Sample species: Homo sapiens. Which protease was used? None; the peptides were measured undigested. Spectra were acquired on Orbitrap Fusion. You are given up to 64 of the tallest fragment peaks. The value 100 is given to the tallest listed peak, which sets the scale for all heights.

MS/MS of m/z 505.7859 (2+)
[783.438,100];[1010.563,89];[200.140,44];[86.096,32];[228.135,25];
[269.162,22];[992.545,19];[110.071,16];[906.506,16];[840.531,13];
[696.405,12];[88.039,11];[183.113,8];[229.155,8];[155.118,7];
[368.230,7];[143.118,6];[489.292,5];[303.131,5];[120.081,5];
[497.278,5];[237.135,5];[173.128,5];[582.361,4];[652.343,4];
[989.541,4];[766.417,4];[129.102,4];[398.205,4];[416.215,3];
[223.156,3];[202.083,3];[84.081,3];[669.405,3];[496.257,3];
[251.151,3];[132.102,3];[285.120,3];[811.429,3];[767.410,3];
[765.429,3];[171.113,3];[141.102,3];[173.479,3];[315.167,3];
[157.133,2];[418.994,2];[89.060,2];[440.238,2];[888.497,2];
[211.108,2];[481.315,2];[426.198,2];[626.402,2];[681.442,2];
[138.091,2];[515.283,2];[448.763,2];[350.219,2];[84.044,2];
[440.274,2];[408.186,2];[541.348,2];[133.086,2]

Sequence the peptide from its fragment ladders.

From precursor m/z 505.7859 and charge 2+, the neutral mass comes to 1009.557 Da.

The y series goes from the C-terminus, and its starting value is water plus a proton (19.018):
y1 132.102: +113.084 = L/I
y2 269.162: +137.060 = H
y3 368.230: +99.068 = V
y4 481.315: +113.085 = L/I
y5 582.361: +101.046 = T
y6 696.405: +114.044 = N
y7 783.438: +87.033 = S
Gap from the last y ion to MH+: 227.13 = possibly A + R, or L/I + N, or Q + V

The b ions, taken from the N-terminus, build up from a proton (1.007):
b2 228.135: +227.128 = possibly A + R, or L/I + N, or Q + V
b3 315.167: +87.032 = S

Result: <gap 227.128>SNTLVHL, incomplete where a mass is shown. Mass does not tell L from I, so L stands for either.

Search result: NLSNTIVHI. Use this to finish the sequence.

The gap of 227.128 is NL, calculated 227.127.
Total: 1009.556 Da calculated, 1009.557 Da from the precursor.

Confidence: secure
Identified fragments: 783.44 (y7); 1010.56 (precursor); 200.14 (a2); 86.10 (L/I immonium); 228.14 (b2); 269.16 (y2); 110.07 (H immonium); 696.41 (y6); 368.23 (y3); 303.13 (int(SNT)); 237.14 (int(VH)); 582.36 (y5); 766.42 (y7-NH3); 416.22 (int(LSNT)); 202.08 (int(SN)); 251.15 (y2-H2O); 132.10 (y1); 285.12 (int(SNT-H2O)); 765.43 (y7-H2O); 315.17 (b3); 440.24 (b8++); 211.11 (b2-NH3); 481.32 (y4); 448.76 (y8++); 350.22 (y3-H2O)